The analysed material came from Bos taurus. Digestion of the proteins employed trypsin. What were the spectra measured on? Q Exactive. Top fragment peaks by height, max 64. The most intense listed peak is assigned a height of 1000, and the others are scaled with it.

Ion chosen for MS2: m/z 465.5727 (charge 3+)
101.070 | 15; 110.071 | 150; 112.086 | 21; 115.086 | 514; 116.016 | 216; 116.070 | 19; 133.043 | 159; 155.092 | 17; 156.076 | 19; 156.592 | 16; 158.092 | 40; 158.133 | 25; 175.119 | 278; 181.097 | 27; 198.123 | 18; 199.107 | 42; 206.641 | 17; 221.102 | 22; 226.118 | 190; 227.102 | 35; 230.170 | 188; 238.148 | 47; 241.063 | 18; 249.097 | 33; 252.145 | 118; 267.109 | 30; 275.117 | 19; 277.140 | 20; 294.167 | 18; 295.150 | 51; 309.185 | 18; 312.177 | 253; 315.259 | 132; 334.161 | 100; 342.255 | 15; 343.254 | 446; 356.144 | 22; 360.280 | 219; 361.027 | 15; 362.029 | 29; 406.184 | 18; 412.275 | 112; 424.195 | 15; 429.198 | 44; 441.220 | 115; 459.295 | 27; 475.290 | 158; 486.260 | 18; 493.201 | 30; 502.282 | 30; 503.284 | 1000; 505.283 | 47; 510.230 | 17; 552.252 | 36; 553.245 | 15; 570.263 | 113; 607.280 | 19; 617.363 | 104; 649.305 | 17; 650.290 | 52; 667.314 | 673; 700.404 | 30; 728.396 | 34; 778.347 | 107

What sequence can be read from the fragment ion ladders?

The precursor ion (m/z 465.5727, charge 3+) has a neutral mass of 1393.696 Da.

y series from the C-terminal end, starting value H2O + H+ (19.018):
y1 175.119: +156.101 = R
y2 312.177: +137.058 = H
y3 441.220: +129.043 = E
y4 570.263: +129.043 = E
y5 667.314: +97.051 = P
The whole peptide (MH+) lies 727.39 above the last y ion, matching an unread stretch

b series | from N-terminus | start H+ (1.007):
b1 343.254: +342.247 = L/I with the terminal +229.16
b2 503.284: +160.030 = C(+57.02)
b4 728.396: +225.112 = possibly P + Q

What the steps support is [TMT6plex]-LC[Carbamidomethyl]{225.112}PEEHR; they leave the rest open. Read L as L or I.

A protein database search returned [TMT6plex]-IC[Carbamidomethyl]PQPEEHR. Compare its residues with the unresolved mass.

225.112 Da is PQ, whose residues add up to 225.111.
The whole peptide comes to 1393.698 Da, against 1393.696 measured.

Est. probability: 0.99
Annotated peaks:
503.284: b2
667.314: y5
343.254: b1
175.119: y1
312.177: y2
226.118: PQ internal
230.170: cleaved tag
133.043: C(cam) immonium
475.290: a2
110.071: H immonium
315.259: a1
441.220: y3
570.263: y4
778.347: y6-NH3
334.161: y5²⁺
650.290: y5-NH3
295.150: y2-NH3
199.107: PE-CO internal
158.092: y1-NH3
552.252: y4-H2O
227.102: PE internal
728.396: b4
249.097: EH-H2O internal
493.201: PEEH internal
267.109: EH internal
700.404: a4
356.144: PEE internal
112.086: R-NH3 immonium
294.167: y2-H2O
198.123: PQ-CO internal
649.305: y5-H2O
156.592: y2²⁺
101.070: Q immonium
424.195: y3-NH3